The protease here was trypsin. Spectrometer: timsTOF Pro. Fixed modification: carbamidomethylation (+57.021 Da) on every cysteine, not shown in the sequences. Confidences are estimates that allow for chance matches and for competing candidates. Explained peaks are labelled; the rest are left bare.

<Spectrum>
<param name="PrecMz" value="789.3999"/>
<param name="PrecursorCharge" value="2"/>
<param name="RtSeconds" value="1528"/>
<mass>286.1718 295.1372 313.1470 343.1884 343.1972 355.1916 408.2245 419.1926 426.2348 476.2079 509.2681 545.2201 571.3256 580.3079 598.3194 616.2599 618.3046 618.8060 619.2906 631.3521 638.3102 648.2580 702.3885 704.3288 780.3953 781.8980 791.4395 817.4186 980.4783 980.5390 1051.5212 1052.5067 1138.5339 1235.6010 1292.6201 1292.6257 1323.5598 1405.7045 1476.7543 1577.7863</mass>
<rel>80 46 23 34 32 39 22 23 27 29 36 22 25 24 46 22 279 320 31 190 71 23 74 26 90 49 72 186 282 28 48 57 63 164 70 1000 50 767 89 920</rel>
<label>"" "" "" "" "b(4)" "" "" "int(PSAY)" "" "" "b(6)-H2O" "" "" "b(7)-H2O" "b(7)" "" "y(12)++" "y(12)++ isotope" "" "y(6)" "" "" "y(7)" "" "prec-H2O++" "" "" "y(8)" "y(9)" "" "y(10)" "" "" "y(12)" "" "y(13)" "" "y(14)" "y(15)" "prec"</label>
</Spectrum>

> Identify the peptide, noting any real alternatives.
TAIGPSAYDAGTQAVR [99%]

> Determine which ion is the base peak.
The annotation at m/z 1292.6257 is y(13), which stands for the last 13 residues (GPSAYDAGTQAVR), charge 1+.